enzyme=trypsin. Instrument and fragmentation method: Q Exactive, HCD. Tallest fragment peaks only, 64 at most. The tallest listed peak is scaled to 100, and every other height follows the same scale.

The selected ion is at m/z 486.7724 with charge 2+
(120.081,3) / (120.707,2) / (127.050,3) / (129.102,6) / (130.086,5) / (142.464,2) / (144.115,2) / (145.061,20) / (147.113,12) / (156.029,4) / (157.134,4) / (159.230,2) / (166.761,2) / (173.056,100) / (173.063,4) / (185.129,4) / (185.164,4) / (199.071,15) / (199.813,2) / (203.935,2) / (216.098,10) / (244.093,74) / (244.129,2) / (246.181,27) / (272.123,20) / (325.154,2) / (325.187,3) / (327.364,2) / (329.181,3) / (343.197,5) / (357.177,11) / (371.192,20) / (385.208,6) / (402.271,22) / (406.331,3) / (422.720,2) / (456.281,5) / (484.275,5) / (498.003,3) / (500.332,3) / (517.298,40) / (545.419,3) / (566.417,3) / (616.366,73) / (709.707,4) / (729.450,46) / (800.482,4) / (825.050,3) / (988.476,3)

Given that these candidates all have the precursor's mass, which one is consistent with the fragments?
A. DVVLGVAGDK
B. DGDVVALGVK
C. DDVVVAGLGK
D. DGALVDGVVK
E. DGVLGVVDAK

D fits best. The number of matched b and y ions is 2 for A, 4 for B, 1 for C, 10 for D and 5 for E.

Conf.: confident
Matched peaks: 129.102 (y1-18) | 130.086 (y1-17) | 145.061 (a2) | 147.113 (y1) | 157.134 (internal-AL-28) | 173.056 (b2) | 185.129 (internal-AL) | 216.098 (a3) | 244.093 (b3) | 246.181 (y2) | 272.123 (internal-VDG) | 329.181 (a4) | 357.177 (b4) | 371.192 (internal-VDGV) | 385.208 (internal-LVDG) | 402.271 (y4) | 517.298 (y5) | 616.366 (y6) | 729.450 (y7) | 800.482 (y8)